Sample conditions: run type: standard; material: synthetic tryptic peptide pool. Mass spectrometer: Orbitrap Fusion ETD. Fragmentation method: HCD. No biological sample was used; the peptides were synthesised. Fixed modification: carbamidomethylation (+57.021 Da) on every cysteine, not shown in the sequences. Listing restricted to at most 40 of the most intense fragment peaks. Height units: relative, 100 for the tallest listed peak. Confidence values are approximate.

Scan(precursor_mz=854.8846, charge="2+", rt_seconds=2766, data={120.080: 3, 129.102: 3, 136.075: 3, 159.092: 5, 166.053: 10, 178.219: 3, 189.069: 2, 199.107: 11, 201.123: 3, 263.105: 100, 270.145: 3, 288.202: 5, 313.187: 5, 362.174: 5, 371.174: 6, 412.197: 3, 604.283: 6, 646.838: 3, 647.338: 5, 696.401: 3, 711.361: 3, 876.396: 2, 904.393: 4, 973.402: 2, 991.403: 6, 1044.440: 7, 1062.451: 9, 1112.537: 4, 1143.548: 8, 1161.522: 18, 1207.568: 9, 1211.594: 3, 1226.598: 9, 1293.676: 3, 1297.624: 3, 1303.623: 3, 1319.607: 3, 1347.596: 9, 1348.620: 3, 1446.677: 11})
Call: EFFVDEHSAVWVPM[Oxidation] - 99%
Molecular formula: C80H109N17O23S
Monoisotopic mass: 1707.7603 Da
Matched intensity: 68%
Backbone bonds with an ion: 7 of 13
Termini: one end was not made by the enzyme
Residues the ladder does not order: E1-H7
Assigned peaks: 120.08 [F immonium], 159.09 [W immonium], 166.05 [y(1)], 199.11 [y(2)-CH4SO], 263.11 [y(2)], 362.17 [y(3)], 876.40 [a(7)], 904.39 [b(7)], 973.40 [b(8)-H2O], 991.40 [b(8)], 1044.44 [b(9)-H2O], 1062.45 [b(9)], 1161.52 [b(10)], 1319.61 [a(11)], 1347.60 [b(11)], 1348.62 [b(11) 13C], 1446.68 [b(12)]